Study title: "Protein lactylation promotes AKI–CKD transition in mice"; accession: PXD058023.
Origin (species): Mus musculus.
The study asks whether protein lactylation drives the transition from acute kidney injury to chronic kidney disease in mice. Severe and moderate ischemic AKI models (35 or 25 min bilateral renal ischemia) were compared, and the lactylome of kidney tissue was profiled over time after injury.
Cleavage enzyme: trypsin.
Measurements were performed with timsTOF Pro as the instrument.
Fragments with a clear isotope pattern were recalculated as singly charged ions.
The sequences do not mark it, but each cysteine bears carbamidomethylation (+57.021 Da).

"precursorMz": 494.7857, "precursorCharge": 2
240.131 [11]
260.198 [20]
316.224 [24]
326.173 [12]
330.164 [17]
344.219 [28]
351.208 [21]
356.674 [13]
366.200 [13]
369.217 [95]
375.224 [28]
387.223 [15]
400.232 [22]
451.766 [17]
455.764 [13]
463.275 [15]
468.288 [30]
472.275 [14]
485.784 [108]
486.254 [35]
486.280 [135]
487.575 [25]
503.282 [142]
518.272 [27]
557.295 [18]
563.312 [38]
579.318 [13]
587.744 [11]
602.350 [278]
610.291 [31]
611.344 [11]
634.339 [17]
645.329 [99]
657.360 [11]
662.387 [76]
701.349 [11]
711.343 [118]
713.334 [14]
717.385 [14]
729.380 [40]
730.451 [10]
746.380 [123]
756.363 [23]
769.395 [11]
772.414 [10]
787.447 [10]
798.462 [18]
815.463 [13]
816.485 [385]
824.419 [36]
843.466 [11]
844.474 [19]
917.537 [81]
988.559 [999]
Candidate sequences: {"ATK[+86.0368]VQDIK": "fairly confident"}
Molecular formula: C43H77N11O15; Precursor mass error: -3.2 ppm; Share of listed intensity explained: 42%; Taxon: Mus musculus; Neutral mass: 987.557 Da; Order not fixed by the main ion series: I7-K8
Interpreted peaks:
816.485,y6
602.350,y5
503.282,y4
486.280,precursor-NH3(2+)
485.784,precursor-H2O(2+)
369.217,b3-H2O
917.537,y7
729.380,b6
486.254,y4-NH3
468.288,b4-H2O
375.224,y3
400.232,y6-NH3(2+)
260.198,y2
557.295,int. K[+86.0368]VQD
387.223,b3